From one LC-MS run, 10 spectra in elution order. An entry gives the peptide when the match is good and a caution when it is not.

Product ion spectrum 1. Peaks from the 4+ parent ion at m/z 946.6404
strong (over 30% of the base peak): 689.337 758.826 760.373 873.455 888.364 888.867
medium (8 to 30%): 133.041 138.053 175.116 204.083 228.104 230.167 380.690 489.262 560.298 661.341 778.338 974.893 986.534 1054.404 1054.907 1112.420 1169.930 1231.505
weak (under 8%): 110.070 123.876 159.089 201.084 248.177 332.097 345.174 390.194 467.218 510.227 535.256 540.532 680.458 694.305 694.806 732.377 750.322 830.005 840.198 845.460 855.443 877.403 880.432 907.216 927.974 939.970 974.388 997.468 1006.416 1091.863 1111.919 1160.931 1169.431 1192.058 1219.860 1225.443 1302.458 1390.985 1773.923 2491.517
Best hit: (+229.16)-C(+57.02)VAEALLC(+57.02)NGQDDC(+57.02)GDGSDERGC(+57.02)HVNEC(+57.02)LSR picked at isotope +1, strong, 85%; else (+229.16)-C(+57.02)VAEALLC(+57.02)N(+0.98)GQDDC(+57.02)GDGSDERGC(+57.02)HVNEC(+57.02)LSR, very weak, 15%
The 1 Da shift has two readings: isotope or deamidation.
Modified residues: a TMT 6/10/11-plex tag on the N-terminus, carbamidomethylation on C1, carbamidomethylation on C8, carbamidomethylation on C14, carbamidomethylation on C23 and carbamidomethylation on C28
Cleavages seen: 19 of 30
Precursor neutral mass: 3782.532 Da (M+1 peak)
Peak assignments under the best match: 110.070 (imm. H), 133.041 (imm. C(cam)), 175.116 (y1), 201.084 (int. AE), 230.167 (cleaved tag), 332.097 (int. C(+57.02)NG), 390.194 (b1), 489.262 (b2), 535.256 (y4), 560.298 (b3), 661.341 (a4), 689.337 (b4), 694.305 (y11(2+)), 694.806 (y11(2+) isotope), 732.377 (a5), 758.826 (y12(2+)), 760.373 (b5), 778.338 (y6), 845.460 (a6), 855.443 (b6-18), 873.455 (b6), 877.403 (y7), 888.364 (y15(2+)), 888.867 (y15(2+) isotope), 974.388 (y17(2+)), 974.893 (y17(2+) isotope), 986.534 (b7), 1054.404 (y18(2+)), 1054.907 (y18(2+) isotope), 1111.919 (y19(2+)), 1112.420 (y19(2+) isotope), 1169.431 (y20(2+)), 1169.930 (y20(2+) isotope), 1231.505 (y10)

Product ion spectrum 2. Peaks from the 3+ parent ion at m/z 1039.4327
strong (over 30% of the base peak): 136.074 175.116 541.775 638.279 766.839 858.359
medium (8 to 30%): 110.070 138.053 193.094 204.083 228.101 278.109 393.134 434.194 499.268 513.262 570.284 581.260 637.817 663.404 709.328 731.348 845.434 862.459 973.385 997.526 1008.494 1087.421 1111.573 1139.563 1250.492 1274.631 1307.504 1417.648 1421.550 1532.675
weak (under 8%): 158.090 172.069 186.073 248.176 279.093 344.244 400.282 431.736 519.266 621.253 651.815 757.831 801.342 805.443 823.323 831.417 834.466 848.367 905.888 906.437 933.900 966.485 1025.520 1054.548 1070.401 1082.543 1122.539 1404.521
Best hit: (+229.16)-R(+14.02)GAYGGGYGGYDDYNGYNDGYGFGSDR, strong, 90%
Modified residues: a TMT 6/10/11-plex tag on the N-terminus and methylation on R1
Error: -13.1 ppm
Cleavages seen: 20 of 26
Precursor neutral mass: 3115.276 Da
Peak assignments: 136.074 (imm. Y), 158.090 (y1-17), 172.069 (int. NG), 175.116 (y1), 278.109 (int. YN), 279.093 (int. YD), 393.134 (int. DYN), 400.282 (b1), 431.736 (b7(2+)), 434.194 (y4), 513.262 (b8(2+)), 541.775 (b9(2+)), 570.284 (b10(2+)), 581.260 (y5), 621.253 (y6-17), 638.279 (y6), 651.815 (b11(2+)), 709.328 (b12(2+)), 757.831 (b13-18(2+)), 766.839 (b13(2+)), 801.342 (y7), 805.443 (b6), 834.466 (a7), 845.434 (b7-17), 848.367 (b14(2+)), 858.359 (y8), 862.459 (b7), 933.900 (b16(2+)), 973.385 (y9), 997.526 (a8), 1008.494 (b8-17), 1025.520 (b8), 1054.548 (a9), 1070.401 (y10-17), 1082.543 (b9), 1087.421 (y10), 1111.573 (a10), 1122.539 (b10-17), 1139.563 (b10), 1250.492 (y11), 1307.504 (y12), 1404.521 (y13-17), 1417.648 (b12), 1421.550 (y13), 1532.675 (b13)

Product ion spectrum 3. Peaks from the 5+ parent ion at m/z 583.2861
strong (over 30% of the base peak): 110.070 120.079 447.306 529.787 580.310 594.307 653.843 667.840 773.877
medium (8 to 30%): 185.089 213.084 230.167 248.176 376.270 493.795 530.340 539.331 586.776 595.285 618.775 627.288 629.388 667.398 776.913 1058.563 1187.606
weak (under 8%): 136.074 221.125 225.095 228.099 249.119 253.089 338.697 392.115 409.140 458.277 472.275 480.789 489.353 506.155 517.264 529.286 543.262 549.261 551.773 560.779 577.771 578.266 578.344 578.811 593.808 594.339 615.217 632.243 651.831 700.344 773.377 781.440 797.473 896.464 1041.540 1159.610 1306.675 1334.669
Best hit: (+229.16)-LRFPAEDEFPDLSSHN(-17.03)NHM(+15.99)AK(+229.16), very weak, 20%; else (+229.16)-LRFPAEDEFPDLSSHNN(-17.03)HM(+15.99)AK(+229.16), very weak, 20%
Localization is not certain.
Precursor neutral mass: 2911.394 Da
Peak assignments under the best match: 110.070 (imm. H), 120.079 (imm. F), 185.089 (int. PD-28), 213.084 (int. PD), 225.095 (int. SH), 230.167 (cleaved tag), 376.270 (y1), 409.140 (int. SSHN(-17.03)), 447.306 (y2), 472.275 (b6(2+)), 529.787 (b7(2+)), 530.340 (y3-64), 594.307 (b8(2+)), 594.339 (y3), 595.285 (y9-64(2+)), 618.775 (y9-17(2+)), 627.288 (y9(2+)), 629.388 (b3-17), 667.398 (y4-64), 667.840 (b9(2+)), 773.877 (b11(2+)), 781.440 (y5-64), 797.473 (b5-17), 1041.540 (b7-17), 1058.563 (b7), 1159.610 (a8), 1187.606 (b8), 1306.675 (a9), 1334.669 (b9)

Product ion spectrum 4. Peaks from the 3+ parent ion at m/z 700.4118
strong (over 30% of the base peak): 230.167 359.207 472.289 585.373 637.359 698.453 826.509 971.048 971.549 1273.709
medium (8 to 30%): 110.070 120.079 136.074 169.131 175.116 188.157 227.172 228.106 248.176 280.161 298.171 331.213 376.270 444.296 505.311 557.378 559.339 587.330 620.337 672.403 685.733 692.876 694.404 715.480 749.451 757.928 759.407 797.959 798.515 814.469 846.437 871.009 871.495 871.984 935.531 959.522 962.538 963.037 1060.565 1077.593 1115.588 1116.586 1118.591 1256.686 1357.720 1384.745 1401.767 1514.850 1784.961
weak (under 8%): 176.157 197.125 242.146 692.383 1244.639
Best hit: (+229.16)-ELLLQPVTISRN(+0.98)EK(+229.16), very strong, 99%
Modified residues: a TMT 6/10/11-plex tag on the N-terminus, deamidation on N12 and a TMT 6/10/11-plex tag on K14
Error: -12.7 ppm
Cleavages seen: 9 of 13
Precursor neutral mass: 2098.214 Da
Peak assignments: 169.131 (int. PV-28), 197.125 (int. PV), 227.172 (int. LL), 230.167 (cleaved tag), 242.146 (int. LQ), 280.161 (int. PVT-18), 298.171 (int. PVT), 331.213 (a1), 359.207 (b1), 376.270 (y1), 444.296 (a2), 472.289 (b2), 505.311 (y2), 557.378 (a3), 585.373 (b3), 620.337 (y3), 637.359 (y9(2+)), 692.383 (y10-18(2+)), 692.876 (y10-17(2+)), 694.404 (prec-18(3+)), 698.453 (b4), 757.928 (y11(2+)), 759.407 (y4-17), 797.959 (b12(2+)), 798.515 (a5), 814.469 (y12(2+)), 826.509 (b5), 846.437 (y5-17), 871.009 (y13(2+)), 959.522 (y6-17), 1060.565 (y7-17), 1077.593 (y7), 1256.686 (y9-17), 1273.709 (y9), 1384.745 (y10-17), 1401.767 (y10), 1514.850 (y11)

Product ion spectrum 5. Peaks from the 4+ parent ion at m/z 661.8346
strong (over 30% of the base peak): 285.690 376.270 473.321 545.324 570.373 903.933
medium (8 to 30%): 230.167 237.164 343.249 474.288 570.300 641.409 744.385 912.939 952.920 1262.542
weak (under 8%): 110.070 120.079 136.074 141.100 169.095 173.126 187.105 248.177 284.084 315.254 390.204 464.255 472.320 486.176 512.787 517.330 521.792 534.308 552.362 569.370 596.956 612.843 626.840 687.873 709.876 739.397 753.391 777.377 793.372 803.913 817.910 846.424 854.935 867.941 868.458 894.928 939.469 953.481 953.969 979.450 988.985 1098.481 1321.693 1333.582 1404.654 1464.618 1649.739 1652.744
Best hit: (+229.16)-IMAPPERDLS(+79.97)PSEGDVAPPK(+229.16), strong, 95%
Modified residues: a TMT 6/10/11-plex tag on the N-terminus, phosphorylation on S10 and a TMT 6/10/11-plex tag on K20
Error: -11.0 ppm
Cleavages seen: 11 of 19
Precursor neutral mass: 2643.309 Da
Peak assignments: 141.100 (int. AP-28), 169.095 (int. AP), 230.167 (cleaved tag), 237.164 (y2(2+)), 285.690 (y3(2+)), 315.254 (a1), 343.249 (b1), 376.270 (y1), 473.321 (y2), 474.288 (b2), 486.176 (int. PSEGD), 512.787 (b7(2+)), 517.330 (a3), 545.324 (b3), 552.362 (y3-18), 570.300 (b8(2+)), 570.373 (y3), 626.840 (b9(2+)), 641.409 (y4), 709.876 (b11-98(2+)), 753.391 (b12-98(2+)), 793.372 (b12-18(2+)), 817.910 (b13-98(2+)), 846.424 (b14-98(2+)), 903.933 (b15-98(2+)), 952.920 (b15(2+)), 988.985 (b17-98(2+)), 1321.693 (b10-98)

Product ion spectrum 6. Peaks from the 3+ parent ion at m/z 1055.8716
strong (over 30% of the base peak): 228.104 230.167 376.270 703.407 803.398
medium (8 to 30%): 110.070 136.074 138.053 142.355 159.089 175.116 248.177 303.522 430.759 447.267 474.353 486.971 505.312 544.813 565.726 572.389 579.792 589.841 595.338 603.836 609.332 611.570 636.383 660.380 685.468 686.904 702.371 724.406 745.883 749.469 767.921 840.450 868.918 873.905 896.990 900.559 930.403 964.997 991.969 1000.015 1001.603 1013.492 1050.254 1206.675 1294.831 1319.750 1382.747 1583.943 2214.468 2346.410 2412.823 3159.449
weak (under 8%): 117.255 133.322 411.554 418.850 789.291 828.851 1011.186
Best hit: (+229.16)-GK(+229.16)SEVEEWSDMYTVTSQLM(+15.99)LK(+229.16) picked at isotope +1, strong, 85%
Modified residues: a TMT 6/10/11-plex tag on the N-terminus, a TMT 6/10/11-plex tag on K2, oxidation on M19 and a TMT 6/10/11-plex tag on K21
Cleavages seen: 10 of 20
Precursor neutral mass: 3164.593 Da (M+1 peak)
Peak assignments: 136.074 (imm. Y), 159.089 (imm. W), 230.167 (cleaved tag), 376.270 (y1), 430.759 (b4(2+)), 544.813 (b6(2+)), 572.389 (y3-64), 609.332 (b7(2+)), 636.383 (y3), 685.468 (y4-64), 702.371 (b8(2+)), 745.883 (b9(2+)), 749.469 (y4), 803.398 (b10(2+)), 868.918 (b11(2+)), 900.559 (y6-64), 991.969 (b13-18(2+)), 1001.603 (y7-64)

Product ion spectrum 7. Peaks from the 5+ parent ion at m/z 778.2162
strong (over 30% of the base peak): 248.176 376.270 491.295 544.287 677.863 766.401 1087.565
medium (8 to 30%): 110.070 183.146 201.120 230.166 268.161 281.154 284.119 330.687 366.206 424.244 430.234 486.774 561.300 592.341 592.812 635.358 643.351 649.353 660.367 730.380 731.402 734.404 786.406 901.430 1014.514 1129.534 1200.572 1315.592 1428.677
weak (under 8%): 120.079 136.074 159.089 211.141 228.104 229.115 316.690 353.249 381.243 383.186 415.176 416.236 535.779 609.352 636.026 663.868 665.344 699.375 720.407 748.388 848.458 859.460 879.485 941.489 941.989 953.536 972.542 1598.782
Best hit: (+229.16)-GHHVAQLDPLGILDADLDSFVPSDLITTIDK(+229.16)L, strong, 90%
Modified residues: a TMT 6/10/11-plex tag on the N-terminus and a TMT 6/10/11-plex tag on K31
Error: -17.7 ppm
Cleavages seen: 13 of 31
Precursor neutral mass: 3886.045 Da
Cleavage: one end was not made by the enzyme
Peak assignments: 110.070 (imm. H), 120.079 (imm. F), 183.146 (int. PL-28), 201.120 (int. LD-28), 211.141 (int. PL), 229.115 (int. LD), 230.166 (cleaved tag), 268.161 (int. PLG), 281.154 (b3(2+)), 330.687 (b4(2+)), 366.206 (b5(2+)), 381.243 (int. PLGI), 383.186 (int. DPLG), 415.176 (int. LDAD), 424.244 (b2), 430.234 (b6(2+)), 486.774 (b7(2+)), 535.779 (b8-17(2+)), 544.287 (b8(2+)), 561.300 (b3), 592.812 (b9(2+)), 609.352 (int. PLGILD), 649.353 (b10(2+)), 660.367 (b4), 677.863 (b11(2+)), 731.402 (b5), 734.404 (b12(2+)), 848.458 (b14(2+)), 859.460 (b6), 941.489 (b16(2+)), 941.989 (b16(2+) isotope), 972.542 (b7), 1087.565 (b8)

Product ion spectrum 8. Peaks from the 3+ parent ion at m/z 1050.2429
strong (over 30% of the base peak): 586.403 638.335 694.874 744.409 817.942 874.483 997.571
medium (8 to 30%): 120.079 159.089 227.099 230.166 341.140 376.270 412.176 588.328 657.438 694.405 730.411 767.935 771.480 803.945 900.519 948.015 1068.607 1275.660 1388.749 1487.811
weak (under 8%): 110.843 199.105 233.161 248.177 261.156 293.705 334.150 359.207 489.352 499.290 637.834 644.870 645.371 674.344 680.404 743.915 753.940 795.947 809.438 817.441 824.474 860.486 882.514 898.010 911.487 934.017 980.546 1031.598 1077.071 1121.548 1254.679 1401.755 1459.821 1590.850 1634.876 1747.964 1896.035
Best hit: (+229.16)-ESK(+100.02)K(+229.16)EDLVFIFWAPENAPLK(+229.16), strong, 90%
Modified residues: a TMT 6/10/11-plex tag on the N-terminus, succinylation on K3, a TMT 6/10/11-plex tag on K4 and a TMT 6/10/11-plex tag on K20
Error: -12.6 ppm
Cleavages seen: 17 of 19
Precursor neutral mass: 3147.707 Da
Peak assignments: 120.079 (imm. F), 159.089 (imm. W), 199.105 (int. PE-28), 227.099 (int. PE), 230.166 (cleaved tag), 233.161 (int. FI-28), 261.156 (int. FI), 293.705 (y3(2+)), 334.150 (int. FW), 341.140 (int. PEN), 359.207 (b1), 376.270 (y1), 412.176 (int. APEN), 489.352 (y2), 499.290 (y7(2+)), 586.403 (y3), 638.335 (b6(2+)), 657.438 (y4), 674.344 (b3), 694.874 (b7(2+)), 744.409 (b8(2+)), 771.480 (y5), 817.942 (b9(2+)), 874.483 (b10(2+)), 882.514 (y6-18), 900.519 (y6), 948.015 (b11(2+)), 980.546 (y7-17), 997.571 (y7), 1031.598 (b4), 1068.607 (y8), 1254.679 (y9), 1275.660 (b6), 1388.749 (b7), 1401.755 (y10), 1459.821 (a8), 1487.811 (b8), 1634.876 (b9), 1747.964 (b10)

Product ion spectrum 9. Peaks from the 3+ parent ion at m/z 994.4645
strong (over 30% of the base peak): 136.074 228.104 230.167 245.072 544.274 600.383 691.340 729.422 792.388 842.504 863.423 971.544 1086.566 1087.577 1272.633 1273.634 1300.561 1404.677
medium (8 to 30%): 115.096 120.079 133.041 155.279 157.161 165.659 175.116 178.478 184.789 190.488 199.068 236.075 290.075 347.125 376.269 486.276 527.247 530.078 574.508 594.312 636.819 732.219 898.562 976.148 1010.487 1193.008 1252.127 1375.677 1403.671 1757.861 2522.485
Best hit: (+229.16)-LSGLELEDEGMYIC(+57.02)EFATFPTGNR picked at isotope +3, very strong, 99%
Modified residues: a TMT 6/10/11-plex tag on the N-terminus and carbamidomethylation on C14
Cleavages seen: 13 of 23
Precursor neutral mass: 2980.372 Da (M+3 peak)
Peak assignments: 120.079 (imm. F), 133.041 (imm. C(cam)), 136.074 (imm. Y), 175.116 (y1), 230.167 (cleaved tag), 245.072 (int. ED), 290.075 (int. C(+57.02)E), 527.247 (y5-17), 544.274 (y5), 600.383 (b4), 691.340 (y6), 729.422 (b5), 792.388 (y7), 842.504 (b6), 863.423 (y8), 971.544 (b7), 1010.487 (y9), 1086.566 (b8), 1087.577 (b8 isotope), 1272.633 (b10), 1273.634 (b10 isotope), 1375.677 (a11), 1403.671 (b11), 1404.677 (b11 isotope)

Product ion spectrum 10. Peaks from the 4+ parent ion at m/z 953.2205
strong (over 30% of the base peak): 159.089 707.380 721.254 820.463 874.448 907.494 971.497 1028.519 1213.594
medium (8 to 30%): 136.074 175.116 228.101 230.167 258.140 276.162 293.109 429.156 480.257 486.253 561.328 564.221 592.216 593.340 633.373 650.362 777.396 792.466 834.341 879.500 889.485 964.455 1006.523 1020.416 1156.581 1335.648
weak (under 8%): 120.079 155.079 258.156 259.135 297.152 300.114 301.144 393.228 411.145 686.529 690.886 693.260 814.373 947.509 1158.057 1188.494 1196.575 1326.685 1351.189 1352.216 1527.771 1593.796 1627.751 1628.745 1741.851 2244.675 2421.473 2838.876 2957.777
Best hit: (+229.16)-YSIGGLSPN(+0.98)SEYEIWVSAVNSIGQGPPSESVVTR, strong, 90%
Modified residues: a TMT 6/10/11-plex tag on the N-terminus and deamidation on N9
Error: -12.3 ppm
Cleavages seen: 19 of 33
Precursor neutral mass: 3808.853 Da
Peak assignments: 136.074 (imm. Y), 155.079 (int. GP), 159.089 (imm. W), 175.116 (y1), 230.167 (cleaved tag), 258.140 (int. SIG), 259.135 (y2-17), 276.162 (y2), 293.109 (int. EY), 300.114 (int. SPN(+0.98)), 301.144 (int. VNS), 393.228 (b1), 429.156 (int. PN(+0.98)SE), 480.257 (b2), 486.253 (y9(2+)), 561.328 (y5), 592.216 (int. PN(+0.98)SEY), 593.340 (b3), 650.362 (b4), 707.380 (b5), 721.254 (int. PN(+0.98)SEYE), 777.396 (y7), 792.466 (a6), 820.463 (b6), 874.448 (y8), 879.500 (a7), 889.485 (b7-18), 907.494 (b7), 971.497 (y9), 1028.519 (y10), 1156.581 (y11), 1196.575 (y12-17), 1213.594 (y12), 1326.685 (y13), 1335.648 (b11), 1627.751 (b13), 1628.745 (b13 isotope)

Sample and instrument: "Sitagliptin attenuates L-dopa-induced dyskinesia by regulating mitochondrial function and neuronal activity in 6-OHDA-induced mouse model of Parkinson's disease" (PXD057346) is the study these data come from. The sample was obtained from Mus musculus. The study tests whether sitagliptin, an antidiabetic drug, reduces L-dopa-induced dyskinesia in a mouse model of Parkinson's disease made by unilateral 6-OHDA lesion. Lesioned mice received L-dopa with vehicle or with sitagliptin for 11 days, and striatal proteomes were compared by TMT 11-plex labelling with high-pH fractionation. Experimental condition: run type: fraction series; material: striatum; mixed conditions: vehicle + L-dopa and sitagliptin + L-dopa; fraction: fraction 07. The protease here was trypsin. Acquired on Orbitrap Exploris 240 with HCD.